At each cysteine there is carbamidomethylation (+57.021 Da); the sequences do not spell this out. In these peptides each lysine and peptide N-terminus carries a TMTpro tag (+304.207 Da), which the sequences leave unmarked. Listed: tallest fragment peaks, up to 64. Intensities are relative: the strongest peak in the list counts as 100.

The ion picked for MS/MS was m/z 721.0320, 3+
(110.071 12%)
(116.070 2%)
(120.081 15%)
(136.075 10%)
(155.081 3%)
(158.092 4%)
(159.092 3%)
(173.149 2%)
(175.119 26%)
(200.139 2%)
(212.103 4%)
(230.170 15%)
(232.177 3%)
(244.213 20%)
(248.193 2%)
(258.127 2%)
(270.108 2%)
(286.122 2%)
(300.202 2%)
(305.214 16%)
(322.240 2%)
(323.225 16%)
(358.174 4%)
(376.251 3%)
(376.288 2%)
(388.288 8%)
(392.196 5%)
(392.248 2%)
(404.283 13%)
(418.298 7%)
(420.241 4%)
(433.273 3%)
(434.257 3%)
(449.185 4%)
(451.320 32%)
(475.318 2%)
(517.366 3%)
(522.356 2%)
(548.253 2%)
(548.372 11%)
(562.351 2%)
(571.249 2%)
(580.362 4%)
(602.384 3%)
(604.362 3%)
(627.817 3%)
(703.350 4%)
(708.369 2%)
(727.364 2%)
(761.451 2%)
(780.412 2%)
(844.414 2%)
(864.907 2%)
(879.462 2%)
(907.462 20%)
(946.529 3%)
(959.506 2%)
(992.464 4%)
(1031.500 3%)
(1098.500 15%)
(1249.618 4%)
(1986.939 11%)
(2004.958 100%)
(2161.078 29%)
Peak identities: 175.119 y1 +R; 708.369 y6; 907.462 y8 +QA; 1249.618 y11 +NLD; 864.907 y15++; 433.273 b1 +Q; 761.451 b4 +TNL; 1986.939 b15; 158.092 y1-NH3; 358.174 y3-NH3; 2161.078 p; 120.081 Imm-F; 305.214 tag ion
Possible identities:
#1 QTNLENLDQAFSVAER + a sodium ion in place of a proton (+21.982 Da) (site open), uncertain

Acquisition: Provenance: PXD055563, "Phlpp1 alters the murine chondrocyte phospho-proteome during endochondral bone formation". The material is from Mus musculus. The sample: material: chondrocytes; extract: total protein (unenriched); fraction: 08. The protein sample was treated with trypsin for digestion. Spectrometer: Orbitrap Fusion Lumos.